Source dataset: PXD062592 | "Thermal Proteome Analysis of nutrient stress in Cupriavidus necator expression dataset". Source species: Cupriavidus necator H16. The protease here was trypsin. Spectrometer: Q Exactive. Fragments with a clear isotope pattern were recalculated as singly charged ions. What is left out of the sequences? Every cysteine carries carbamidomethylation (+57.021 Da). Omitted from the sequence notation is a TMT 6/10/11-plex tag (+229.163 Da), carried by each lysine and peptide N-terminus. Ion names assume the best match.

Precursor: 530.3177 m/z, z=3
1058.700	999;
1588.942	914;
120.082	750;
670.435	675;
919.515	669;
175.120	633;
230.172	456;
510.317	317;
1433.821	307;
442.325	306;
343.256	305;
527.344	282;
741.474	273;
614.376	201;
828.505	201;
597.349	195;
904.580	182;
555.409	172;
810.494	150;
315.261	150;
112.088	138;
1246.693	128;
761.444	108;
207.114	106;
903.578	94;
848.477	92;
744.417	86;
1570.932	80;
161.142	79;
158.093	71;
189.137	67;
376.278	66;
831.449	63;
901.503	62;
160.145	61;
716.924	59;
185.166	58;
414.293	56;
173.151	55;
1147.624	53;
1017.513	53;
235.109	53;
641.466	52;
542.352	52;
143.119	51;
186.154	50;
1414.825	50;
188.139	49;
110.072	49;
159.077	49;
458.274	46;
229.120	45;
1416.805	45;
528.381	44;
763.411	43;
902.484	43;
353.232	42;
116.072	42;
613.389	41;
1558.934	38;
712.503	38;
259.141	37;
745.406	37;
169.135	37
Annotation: 1588.942 -> p; 120.082 -> F immonium; 670.435 -> b4; 919.515 -> y8; 175.120 -> y1; 230.172 -> cleaved tag; 510.317 -> y4-NH3; 442.325 -> b2; 343.256 -> b1; 527.344 -> y4; 741.474 -> b5; 614.376 -> y5; 828.505 -> b6; 597.349 -> y5-NH3; 555.409 -> b3; 810.494 -> b6-H2O; 315.261 -> a1; 112.088 -> R-NH3 immonium; 1246.693 -> y11; 761.444 -> y6; 207.114 -> int. SF-CO; 848.477 -> y7; 744.417 -> y6-NH3; 158.093 -> y1-NH3; 831.449 -> y7-NH3; 901.503 -> y8-H2O; 1147.624 -> y10; 1017.513 -> y9-NH3; 235.109 -> int. SF; 1414.825 -> b11; 159.077 -> int. AS; 229.120 -> int. LD; 902.484 -> y8-NH3; 353.232 -> int. PVR
Top hit: IVLDASFSPVRR, probability 99%
PTMs: only the fixed ones
Molecular formula: C69[13C]4H122N19[15N]O19
Calculated mass: 1587.9300 Da
Bonds covered: 9 of 11
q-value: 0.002
Organism: Cupriavidus necator